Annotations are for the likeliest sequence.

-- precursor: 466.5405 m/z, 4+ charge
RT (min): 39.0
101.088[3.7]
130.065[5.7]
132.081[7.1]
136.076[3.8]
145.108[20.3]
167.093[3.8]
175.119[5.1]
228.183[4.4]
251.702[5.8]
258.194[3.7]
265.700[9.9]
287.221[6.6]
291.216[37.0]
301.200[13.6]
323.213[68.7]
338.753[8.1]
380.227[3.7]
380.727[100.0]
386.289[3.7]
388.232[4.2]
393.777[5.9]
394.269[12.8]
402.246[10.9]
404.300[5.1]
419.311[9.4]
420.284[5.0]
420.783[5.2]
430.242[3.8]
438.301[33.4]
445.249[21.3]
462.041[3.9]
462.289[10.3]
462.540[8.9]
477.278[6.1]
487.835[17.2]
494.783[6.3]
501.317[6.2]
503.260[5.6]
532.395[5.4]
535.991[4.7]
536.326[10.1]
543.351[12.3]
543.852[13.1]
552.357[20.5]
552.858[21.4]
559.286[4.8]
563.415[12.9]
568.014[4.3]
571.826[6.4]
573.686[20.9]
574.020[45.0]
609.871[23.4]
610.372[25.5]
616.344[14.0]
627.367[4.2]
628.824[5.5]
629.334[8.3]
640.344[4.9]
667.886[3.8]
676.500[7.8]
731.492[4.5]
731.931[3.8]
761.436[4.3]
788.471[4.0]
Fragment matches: 380.727 b4++ | 323.213 b3++ | 291.216 y1 | 438.301 y5++ | 610.372 y8++ 13C | 609.871 y8++ | 552.858 y7++ 13C | 445.249 b5++ | 552.357 y7++ | 145.108 tag ion | 487.835 y6++ | 543.852 y7-H2O++ 13C | 563.415 y2 | 394.269 y4-NH3++ | 543.351 y7-H2O++ | 402.246 y10++++ | 462.289 p-NH3++++ | 265.700 b2++ | 462.540 p-NH3++++ 13C | 338.753 y3++ | 676.500 y3 | 494.783 b6++ | 503.260 int K(itraq4)DD | 535.991 y10+++ | 388.232 int K(itraq4)D | 462.041 p-H2O++++ | 258.194 b1 | 386.289 int LK(itraq4)
Candidate: (itraq4)-LK(itraq4)DDEVAQLK(itraq4)K(itraq4), high
Modifications: an iTRAQ 4-plex tag on the N-terminus, an iTRAQ 4-plex tag on K2, an iTRAQ 4-plex tag on K10 and an iTRAQ 4-plex tag on K11 | Calculated mass: 1862.1324 Da | Precursor error: +0.3 ppm | Backbone bonds with an ion: 9 of 10 | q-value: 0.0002

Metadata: Biological source: Homo sapiens. Experimental condition: material: brain vessel tissue; groups in itraq mix: control and three intracranial aneurysm subgroups (pooled). The protease used was trypsin. Instrument: LTQ Orbitrap; fragmentation: HCD.